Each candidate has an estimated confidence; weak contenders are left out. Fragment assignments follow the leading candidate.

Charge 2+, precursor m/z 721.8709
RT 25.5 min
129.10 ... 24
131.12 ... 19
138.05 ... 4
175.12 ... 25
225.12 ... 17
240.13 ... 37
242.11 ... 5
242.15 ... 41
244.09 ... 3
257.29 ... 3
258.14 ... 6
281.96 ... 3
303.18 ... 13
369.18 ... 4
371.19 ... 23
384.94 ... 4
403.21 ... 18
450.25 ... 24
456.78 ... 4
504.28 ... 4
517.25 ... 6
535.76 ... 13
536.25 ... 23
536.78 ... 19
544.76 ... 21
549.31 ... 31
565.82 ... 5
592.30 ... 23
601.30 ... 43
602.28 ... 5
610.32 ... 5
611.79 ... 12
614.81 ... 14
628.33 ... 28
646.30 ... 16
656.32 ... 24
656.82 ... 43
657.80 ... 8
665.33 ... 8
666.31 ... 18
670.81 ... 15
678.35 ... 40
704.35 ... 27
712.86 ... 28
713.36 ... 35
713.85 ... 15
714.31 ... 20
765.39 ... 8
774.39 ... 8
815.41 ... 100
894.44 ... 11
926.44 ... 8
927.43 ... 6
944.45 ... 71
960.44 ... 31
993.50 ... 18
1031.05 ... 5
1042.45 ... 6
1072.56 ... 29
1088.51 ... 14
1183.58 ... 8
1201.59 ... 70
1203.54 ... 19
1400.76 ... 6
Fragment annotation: 175.12: y1 +R; 303.18: y2 +Q; 450.25: y3 +F; 549.31: y4 +V; 678.35: y5 +E; 815.41: y6 +H; 944.45: y7 +E; 1072.56: y8 +K; 536.78: y8++; 1201.59: y9 +E; 601.30: y9++; 665.33: y10++ +Q; 242.15: b2 +LQ; 371.19: b3 +E; 628.33: b5 +KE; 765.39: b6 +H; 894.44: b7 +E; 993.50: b8 +V; 926.44: y7-H2O; 927.43: y7-NH3; 1183.58: y9-H2O; 592.30: y9-H2O++; 656.32: y10-H2O++; 656.82: y10-NH3++; 225.12: b2-NH3; 610.32: b5-H2O; 712.86: parent-H2O++; 713.36: parent-NH3++; 240.13: internal EK-H2O; 258.14: internal EK
Possible identities:
#1 LQEKEHEVFQR [0.99]
Modified residues: none; Elemental formula: C63H99N19O20; Calculated mass: 1441.7314 Da; Precursor mass error: -2.9 ppm; Share of listed intensity explained: 68%; Cleavages seen: 10 of 10; Organism: Homo sapiens; Order not fixed by the main ion series: none

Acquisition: The sample comes from Homo sapiens. Fragmented using HCD.